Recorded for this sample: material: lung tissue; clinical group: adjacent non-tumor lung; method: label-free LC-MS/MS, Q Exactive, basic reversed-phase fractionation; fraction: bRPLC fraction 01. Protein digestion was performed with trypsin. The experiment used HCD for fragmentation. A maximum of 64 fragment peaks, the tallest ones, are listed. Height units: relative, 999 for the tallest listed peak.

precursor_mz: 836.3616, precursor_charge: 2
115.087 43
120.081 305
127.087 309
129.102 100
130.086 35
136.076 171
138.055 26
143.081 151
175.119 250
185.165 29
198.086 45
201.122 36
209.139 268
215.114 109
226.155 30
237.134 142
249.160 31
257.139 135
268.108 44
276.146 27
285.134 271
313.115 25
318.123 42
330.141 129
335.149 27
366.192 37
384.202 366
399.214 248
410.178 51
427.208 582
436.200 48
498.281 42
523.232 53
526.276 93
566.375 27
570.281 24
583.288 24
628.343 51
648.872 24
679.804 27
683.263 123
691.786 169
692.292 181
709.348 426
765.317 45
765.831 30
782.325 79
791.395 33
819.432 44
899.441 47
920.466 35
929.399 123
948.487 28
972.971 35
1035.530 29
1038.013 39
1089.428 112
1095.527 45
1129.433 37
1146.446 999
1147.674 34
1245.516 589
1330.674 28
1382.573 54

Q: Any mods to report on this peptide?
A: Yes, namely carbamylation on the N-terminus, carbamidomethylation on C6, carbamidomethylation on C9 and carbamidomethylation on C12.

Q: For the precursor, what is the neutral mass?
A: The neutral mass is 1670.709 Da, from (m/z − 1.00728) × 2.

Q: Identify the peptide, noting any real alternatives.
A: [+43.0058]-VFHVGC[+57.0215]FVC[+57.0215]STC[+57.0215]R - 99%

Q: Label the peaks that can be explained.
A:
* 175.119 = y1 +R
* 335.149 = y2 +C[+57.0215]
* 436.200 = y3 +T
* 523.232 = y4 +S
* 683.263 = y5 +C[+57.0215]
* 782.325 = y6 +V
* 929.399 = y7 +F
* 1089.428 = y8 +C[+57.0215]
* 1146.446 = y9 +G
* 1245.516 = y10 +V
* 1382.573 = y11 +H
* 691.786 = y11++
* 765.317 = y12++ +F
* 143.081 = b1 +[+43.0058]-V
* 427.208 = b3 +FH
* 526.276 = b4 +V
* 583.288 = b5 +G
* 318.123 = y2-NH3
* 1129.433 = y9-NH3
* 115.087 = a1
* 399.214 = a3
* 498.281 = a4
* 209.139 = internal HV-CO
* 237.134 = internal HV
* 257.139 = internal FH-CO
* 285.134 = internal FH
* 384.202 = internal FHV
* 120.081 = Imm-F
* 692.292 = y11++ 13C

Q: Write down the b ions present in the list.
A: b1, b3, b4 and b5.

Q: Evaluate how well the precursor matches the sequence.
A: -1.8 ppm, based on a calculated m/z of 836.3631.

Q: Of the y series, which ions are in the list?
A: y1, y2, y3, y4, y5, y6, y7, y8, y9, y10, y11 and y12.

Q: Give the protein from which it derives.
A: Thyroid receptor-interacting protein 6 (TRIP6, Q15654), residues 299 to 311.